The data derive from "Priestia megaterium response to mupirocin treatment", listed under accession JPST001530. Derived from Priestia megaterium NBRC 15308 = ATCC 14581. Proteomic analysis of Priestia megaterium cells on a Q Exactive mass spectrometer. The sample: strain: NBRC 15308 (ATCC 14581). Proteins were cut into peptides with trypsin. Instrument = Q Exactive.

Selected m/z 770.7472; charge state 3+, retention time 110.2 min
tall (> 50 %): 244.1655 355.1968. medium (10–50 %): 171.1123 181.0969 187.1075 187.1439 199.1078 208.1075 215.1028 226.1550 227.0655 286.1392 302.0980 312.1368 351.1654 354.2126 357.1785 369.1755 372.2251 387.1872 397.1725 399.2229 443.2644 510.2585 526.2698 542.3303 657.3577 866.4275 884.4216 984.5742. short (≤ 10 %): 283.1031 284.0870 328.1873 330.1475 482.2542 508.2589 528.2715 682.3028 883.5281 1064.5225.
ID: EDGILGDLAPTMLTLLDVAQPK (strong)
Chemical formula: C102H172N24O34S | Intensity explained: 77% | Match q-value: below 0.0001 | Precursor neutral mass: 2309.220 Da | Residues whose order the peaks leave open: E1-G3, G6-L13, P21-K22
Ion assignments:
- 171.1123: GI internal
- 181.0969: PT-H2O internal
- 187.1075: DV-CO internal
- 199.1078: PT internal
- 215.1028: DV internal
- 226.1550: y2-H2O
- 227.0655: b2-H2O
- 244.1655: y2
- 284.0870: b3-H2O
- 286.1392: DGI internal
- 302.0980: b3
- 312.1368: PTM-H2O internal
- 328.1873: LDV internal
- 330.1475: PTM internal
- 354.2126: y3-H2O
- 355.1968: y3-NH3
- 357.1785: GDLA internal
- 372.2251: y3
- 397.1725: b4-H2O
- 399.2229: DGIL internal
- 443.2644: y4
- 510.2585: b5-H2O
- 528.2715: b5
- 542.3303: y5
- 657.3577: y6
- 682.3028: b7-H2O
- 866.4275: b9-H2O
- 883.5281: y8
- 984.5742: y9
- 1064.5225: b11-H2O